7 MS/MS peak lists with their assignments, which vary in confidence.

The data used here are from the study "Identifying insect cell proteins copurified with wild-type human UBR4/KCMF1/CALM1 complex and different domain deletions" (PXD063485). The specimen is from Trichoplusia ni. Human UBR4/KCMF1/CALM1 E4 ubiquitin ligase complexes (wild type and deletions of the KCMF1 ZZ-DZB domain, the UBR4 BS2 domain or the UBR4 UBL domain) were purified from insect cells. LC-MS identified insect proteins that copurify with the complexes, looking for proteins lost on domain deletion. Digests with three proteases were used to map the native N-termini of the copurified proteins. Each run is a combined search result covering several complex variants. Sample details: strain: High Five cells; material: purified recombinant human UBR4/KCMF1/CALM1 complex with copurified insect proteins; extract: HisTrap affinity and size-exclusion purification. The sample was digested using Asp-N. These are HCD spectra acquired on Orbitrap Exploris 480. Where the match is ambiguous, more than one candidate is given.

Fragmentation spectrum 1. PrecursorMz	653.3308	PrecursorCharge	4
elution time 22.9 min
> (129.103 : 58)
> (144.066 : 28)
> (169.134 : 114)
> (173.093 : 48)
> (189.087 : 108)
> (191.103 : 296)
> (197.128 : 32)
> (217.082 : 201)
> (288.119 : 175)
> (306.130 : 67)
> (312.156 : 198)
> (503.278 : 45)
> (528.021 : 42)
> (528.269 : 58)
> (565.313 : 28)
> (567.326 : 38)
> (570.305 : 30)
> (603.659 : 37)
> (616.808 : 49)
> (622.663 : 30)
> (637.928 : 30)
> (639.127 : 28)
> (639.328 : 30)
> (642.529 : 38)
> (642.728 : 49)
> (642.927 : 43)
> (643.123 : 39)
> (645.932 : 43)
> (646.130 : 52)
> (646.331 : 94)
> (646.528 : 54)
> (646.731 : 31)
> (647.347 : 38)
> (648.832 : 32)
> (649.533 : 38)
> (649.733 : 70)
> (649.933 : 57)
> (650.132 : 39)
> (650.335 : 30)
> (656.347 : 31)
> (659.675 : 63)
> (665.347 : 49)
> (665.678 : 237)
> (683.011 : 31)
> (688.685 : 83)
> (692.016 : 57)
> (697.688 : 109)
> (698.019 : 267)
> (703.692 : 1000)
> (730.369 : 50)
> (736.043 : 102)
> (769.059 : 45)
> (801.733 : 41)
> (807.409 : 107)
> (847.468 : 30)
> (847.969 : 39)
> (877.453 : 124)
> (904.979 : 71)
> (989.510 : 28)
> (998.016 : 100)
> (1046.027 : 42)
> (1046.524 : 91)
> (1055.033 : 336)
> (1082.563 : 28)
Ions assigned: 169.134 = internal-PV-28, 173.093 = y2-18, 189.087 = internal-DT-28, 191.103 = y2, 197.128 = internal-PV, 217.082 = internal-DT, 288.119 = y3-18, 306.130 = y3, 312.156 = internal-PVD, 503.278 = b8^2, 565.313 = b14^3, 567.326 = b9^2, 603.659 = b15^3, 622.663 = b16^3, 648.832 = precursor-18^4, 665.678 = b17^3, 703.692 = b18^3, 736.043 = b19^3, 769.059 = b20^3, 807.409 = b21^3, 847.468 = b14^2, 847.969 = b14^2 13C, 877.453 = b7, 904.979 = b15^2, 998.016 = b17^2, 1046.027 = b18-18^2, 1046.524 = b18-17^2, 1055.033 = b18^2
Suggested sequence: DKFRKSDKKTKTTEN[+0.9840]GENPVDTA
Probability: 0.95
PTMs: deamidation on N15; Formula: C109H180N32O42; Share of listed intensity explained: 66%; Backbone bonds with an ion: 11 of 22; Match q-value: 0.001; Measured neutral mass: 2609.294 Da; Stretches of unproven order: D1-D7, T10-E14, T22-A23

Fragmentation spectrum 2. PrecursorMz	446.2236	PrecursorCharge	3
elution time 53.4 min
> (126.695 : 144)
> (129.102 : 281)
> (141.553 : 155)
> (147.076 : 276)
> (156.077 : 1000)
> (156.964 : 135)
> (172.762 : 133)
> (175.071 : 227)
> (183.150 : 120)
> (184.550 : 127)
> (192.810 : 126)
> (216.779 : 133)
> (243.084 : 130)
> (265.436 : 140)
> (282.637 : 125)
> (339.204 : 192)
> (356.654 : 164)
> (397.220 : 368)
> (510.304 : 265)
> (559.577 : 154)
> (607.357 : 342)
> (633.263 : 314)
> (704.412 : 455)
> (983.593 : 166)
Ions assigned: 147.076 = a2, 156.077 = y1, 175.071 = b2, 339.204 = internal-PLGA, 356.654 = b7-18^2, 397.220 = y4, 510.304 = y5, 607.357 = y6, 633.263 = b6, 704.412 = y7
Suggested sequence: SSSYHAPPLGALH
Probability: 0.90
PTMs: none; Formula: C60H89N17O18; Share of listed intensity explained: 64%; Backbone bonds with an ion: 6 of 12; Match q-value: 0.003; Measured neutral mass: 1335.649 Da; Stretches of unproven order: S3-A6, G10-L12

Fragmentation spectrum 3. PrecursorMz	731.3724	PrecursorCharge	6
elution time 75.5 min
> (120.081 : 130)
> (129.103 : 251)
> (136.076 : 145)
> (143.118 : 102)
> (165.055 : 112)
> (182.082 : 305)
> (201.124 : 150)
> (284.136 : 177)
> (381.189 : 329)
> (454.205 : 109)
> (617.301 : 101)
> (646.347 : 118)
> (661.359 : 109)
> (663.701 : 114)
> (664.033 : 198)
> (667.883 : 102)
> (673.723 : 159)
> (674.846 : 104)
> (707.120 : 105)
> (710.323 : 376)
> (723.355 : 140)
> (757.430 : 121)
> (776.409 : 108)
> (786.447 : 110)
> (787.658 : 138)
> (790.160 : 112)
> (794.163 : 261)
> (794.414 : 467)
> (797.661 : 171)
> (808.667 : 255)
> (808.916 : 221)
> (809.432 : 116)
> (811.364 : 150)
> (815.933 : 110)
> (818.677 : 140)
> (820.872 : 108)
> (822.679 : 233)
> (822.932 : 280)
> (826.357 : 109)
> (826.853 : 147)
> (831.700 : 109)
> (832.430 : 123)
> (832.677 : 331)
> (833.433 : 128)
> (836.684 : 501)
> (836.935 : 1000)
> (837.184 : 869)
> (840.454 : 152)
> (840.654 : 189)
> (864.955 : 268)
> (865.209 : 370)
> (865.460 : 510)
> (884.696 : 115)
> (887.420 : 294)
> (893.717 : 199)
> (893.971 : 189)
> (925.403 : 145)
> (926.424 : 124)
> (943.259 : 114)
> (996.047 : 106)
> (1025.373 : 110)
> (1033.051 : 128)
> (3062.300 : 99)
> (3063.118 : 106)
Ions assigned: 120.081 = immonium F, 284.136 = y2, 381.189 = y3, 454.205 = y9-18^2, 710.323 = y7, 811.364 = y8, 887.420 = b16^2
Suggested sequence: DC[+57.0215]ALRSRKEGANQASEPRMNLKSKLFNALGINTGSNAPHQ via the M+2 peak
Probability: 0.40
Next best: DC[+57.0215]ALRSRKEGANQASEPRMNLKSKLFN[+0.9840]ALGINTGSNAPHQ via the M+1 peak, 0.10; DC[+57.0215]ALRSRKEGANQASEPRMN[+0.9840]LKSKLFNALGINTGSNAPHQ via the M+1 peak, 0.10
Measured neutral mass: 4382.191 Da (M+2 peak)

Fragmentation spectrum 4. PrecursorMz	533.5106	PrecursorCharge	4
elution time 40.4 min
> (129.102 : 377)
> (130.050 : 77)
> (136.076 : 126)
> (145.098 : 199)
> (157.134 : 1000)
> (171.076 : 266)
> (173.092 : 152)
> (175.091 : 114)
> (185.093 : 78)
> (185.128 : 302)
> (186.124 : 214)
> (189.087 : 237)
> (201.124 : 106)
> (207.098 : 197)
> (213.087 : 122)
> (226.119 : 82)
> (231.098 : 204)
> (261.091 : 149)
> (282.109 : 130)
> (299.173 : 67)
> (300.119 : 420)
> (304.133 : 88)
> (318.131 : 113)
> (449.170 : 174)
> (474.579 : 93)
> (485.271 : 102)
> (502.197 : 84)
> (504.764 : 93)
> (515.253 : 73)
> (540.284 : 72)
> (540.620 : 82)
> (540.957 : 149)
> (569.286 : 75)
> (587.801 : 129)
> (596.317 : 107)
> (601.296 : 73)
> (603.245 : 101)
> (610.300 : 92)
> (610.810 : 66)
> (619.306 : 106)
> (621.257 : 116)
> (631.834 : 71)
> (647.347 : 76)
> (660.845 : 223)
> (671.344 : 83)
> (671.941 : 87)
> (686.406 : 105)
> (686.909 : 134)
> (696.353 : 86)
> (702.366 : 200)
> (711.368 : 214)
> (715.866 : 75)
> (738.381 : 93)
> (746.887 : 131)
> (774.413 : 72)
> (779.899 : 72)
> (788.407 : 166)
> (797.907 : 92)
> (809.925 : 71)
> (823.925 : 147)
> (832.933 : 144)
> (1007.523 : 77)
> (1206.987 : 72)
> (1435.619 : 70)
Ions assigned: 136.076 = immonium Y, 145.098 = internal-TA-28, 157.134 = a2, 173.092 = internal-TA, 185.128 = b2, 186.124 = internal-GK, 189.087 = y2-18, 207.098 = y2, 213.087 = internal-TE-18, 231.098 = internal-TE, 261.091 = internal-ME, 304.133 = internal-TAM, 318.131 = y3-18, 449.170 = y4-18, 474.579 = b13^3, 485.271 = b5, 587.801 = b11-17^2, 596.317 = b11^2, 621.257 = y6-18, 660.845 = b12^2, 702.366 = b13-18^2, 711.368 = b13^2, 738.381 = b14-17^2, 746.887 = b14^2, 788.407 = b15-18^2, 823.925 = b16-18^2, 832.933 = b16^2
Suggested sequence: ALGKDKGKYTEETATAMETS
Probability: 0.90
PTMs: none; Formula: C89H147N23O35S; Share of listed intensity explained: 56%; Backbone bonds with an ion: 8 of 19; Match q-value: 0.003; Measured neutral mass: 2130.013 Da; Stretches of unproven order: A1-L2, G3-D5, K6-E11, T15-A16, M17-E18, T19-S20

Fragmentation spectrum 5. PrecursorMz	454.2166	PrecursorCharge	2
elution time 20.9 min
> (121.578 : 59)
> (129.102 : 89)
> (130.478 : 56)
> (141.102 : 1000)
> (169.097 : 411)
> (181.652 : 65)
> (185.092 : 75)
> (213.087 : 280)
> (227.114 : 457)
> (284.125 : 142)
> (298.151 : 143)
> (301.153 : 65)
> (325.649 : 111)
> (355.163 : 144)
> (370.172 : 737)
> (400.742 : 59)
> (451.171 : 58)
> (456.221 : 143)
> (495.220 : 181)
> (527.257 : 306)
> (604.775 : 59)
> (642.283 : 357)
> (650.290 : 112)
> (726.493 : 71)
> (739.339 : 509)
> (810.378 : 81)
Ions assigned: 141.102 = a2, 169.097 = b2, 185.092 = internal-PD-28, 213.087 = internal-PD, 227.114 = y2, 284.125 = internal-APD, 298.151 = y3, 301.153 = internal-AASA, 355.163 = internal-APDA, 370.172 = y8^2, 456.221 = y5, 527.257 = y6, 642.283 = y7, 739.339 = y8, 810.378 = y9
Suggested sequence: PAPDAASAHA
Probability: 0.99
PTMs: none; Formula: C38H58N12O14; Share of listed intensity explained: 84%; Backbone bonds with an ion: 7 of 9; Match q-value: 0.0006; Measured neutral mass: 906.419 Da; Stretches of unproven order: A6-S7, H9-A10

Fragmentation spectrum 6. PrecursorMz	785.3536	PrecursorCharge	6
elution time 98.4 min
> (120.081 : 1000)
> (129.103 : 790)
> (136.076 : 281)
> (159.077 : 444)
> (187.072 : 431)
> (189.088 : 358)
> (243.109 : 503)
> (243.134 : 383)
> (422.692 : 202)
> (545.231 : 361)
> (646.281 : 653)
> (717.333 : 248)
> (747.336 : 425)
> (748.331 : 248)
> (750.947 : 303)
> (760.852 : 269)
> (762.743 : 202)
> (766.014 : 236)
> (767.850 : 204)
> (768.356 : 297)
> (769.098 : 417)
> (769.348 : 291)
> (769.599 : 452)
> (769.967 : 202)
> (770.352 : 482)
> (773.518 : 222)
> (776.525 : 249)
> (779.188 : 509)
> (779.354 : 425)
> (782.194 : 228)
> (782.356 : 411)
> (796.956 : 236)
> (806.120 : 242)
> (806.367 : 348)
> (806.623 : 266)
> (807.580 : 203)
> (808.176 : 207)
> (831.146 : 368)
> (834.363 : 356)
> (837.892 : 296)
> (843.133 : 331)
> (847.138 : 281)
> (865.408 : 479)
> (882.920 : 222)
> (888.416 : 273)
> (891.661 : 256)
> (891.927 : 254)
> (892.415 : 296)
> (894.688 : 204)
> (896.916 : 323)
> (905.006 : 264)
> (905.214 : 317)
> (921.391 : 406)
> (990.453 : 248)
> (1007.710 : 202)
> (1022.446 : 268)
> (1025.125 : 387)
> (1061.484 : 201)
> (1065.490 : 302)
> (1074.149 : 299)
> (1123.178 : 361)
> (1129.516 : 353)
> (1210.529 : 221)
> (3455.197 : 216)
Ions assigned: 120.081 = immonium F, 159.077 = a2, 187.072 = b2, 243.109 = y2, 422.692 = b7-18^2, 545.231 = y5, 646.281 = y6, 747.336 = y7, 766.014 = y39^6, 782.194 = precursor-18^6, 782.356 = precursor-17^6, 834.363 = y8, 921.391 = y9, 1022.446 = y10, 1210.529 = y12
Suggested sequence: DAEMRKMEEEMSKFRSELMNRESNN[+0.9840]FFKSTTSSTTSSQHS via the M+1 peak
Probability: 0.20
Next best: DAEMRKMEEEMSKFRSELMN[+0.9840]RESNNFFKSTTSSTTSSQHS via the M+1 peak, 0.20; DAEMRKMEEEMSKFRSELMNRESN[+0.9840]NFFKSTTSSTTSSQHS via the M+1 peak, 0.20; DAEMRKMEEEMSKFRSELMNRESNNFFKSTTSSTTSSQHS via the M+2 peak, 0.05
Measured neutral mass: 4706.078 Da (M+1 peak)

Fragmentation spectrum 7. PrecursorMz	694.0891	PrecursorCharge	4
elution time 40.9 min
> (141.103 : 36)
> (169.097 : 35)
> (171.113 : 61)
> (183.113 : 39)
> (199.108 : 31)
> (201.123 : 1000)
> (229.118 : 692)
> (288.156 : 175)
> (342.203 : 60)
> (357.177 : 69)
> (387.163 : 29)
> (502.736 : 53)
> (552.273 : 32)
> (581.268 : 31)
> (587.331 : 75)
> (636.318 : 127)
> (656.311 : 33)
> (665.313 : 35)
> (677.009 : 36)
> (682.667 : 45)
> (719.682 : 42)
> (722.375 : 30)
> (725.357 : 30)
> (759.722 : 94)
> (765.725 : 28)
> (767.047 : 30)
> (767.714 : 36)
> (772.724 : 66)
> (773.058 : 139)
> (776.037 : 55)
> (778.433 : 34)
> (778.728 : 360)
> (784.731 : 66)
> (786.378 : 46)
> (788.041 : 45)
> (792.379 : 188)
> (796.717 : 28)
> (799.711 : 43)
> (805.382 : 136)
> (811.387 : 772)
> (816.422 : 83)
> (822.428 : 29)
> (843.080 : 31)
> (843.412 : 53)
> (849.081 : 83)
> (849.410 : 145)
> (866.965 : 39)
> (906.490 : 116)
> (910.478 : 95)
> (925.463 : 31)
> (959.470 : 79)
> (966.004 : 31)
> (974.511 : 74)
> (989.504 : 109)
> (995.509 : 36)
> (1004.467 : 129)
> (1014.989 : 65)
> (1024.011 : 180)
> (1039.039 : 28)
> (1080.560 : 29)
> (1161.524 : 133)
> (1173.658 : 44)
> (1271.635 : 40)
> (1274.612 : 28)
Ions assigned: 141.103 = internal-PA-28, 169.097 = internal-PA, 171.113 = internal-IG, 199.108 = internal-TP, 201.123 = a2, 229.118 = b2, 288.156 = y3, 342.203 = b3, 357.177 = y4-98, 502.736 = y9^2, 552.273 = y10^2, 587.331 = y12-98^2, 636.318 = y12^2, 682.667 = y20^3, 725.357 = y21^3, 778.433 = y7-98, 792.379 = y24^3, 811.387 = y25^3, 849.081 = y26^3, 849.410 = y26^3 13C, 866.965 = y18-98^2, 906.490 = y9-98, 910.478 = y19-98^2, 959.470 = y19^2, 974.511 = y20-98^2, 1004.467 = y9, 1014.989 = y20-17^2, 1173.658 = y12-98, 1271.635 = y12
Suggested sequence: DLIGGGSQQSASRSGTPAVGAHRKS[+79.9663]PTA
Probability: 0.85
PTMs: phosphorylation on S25; Formula: C110H186N39O43P; Share of listed intensity explained: 66%; Backbone bonds with an ion: 10 of 27; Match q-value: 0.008; Measured neutral mass: 2772.327 Da; Stretches of unproven order: D1-L2, G5-S7, S10-T16, P17-A18, G20-S25, P26-A28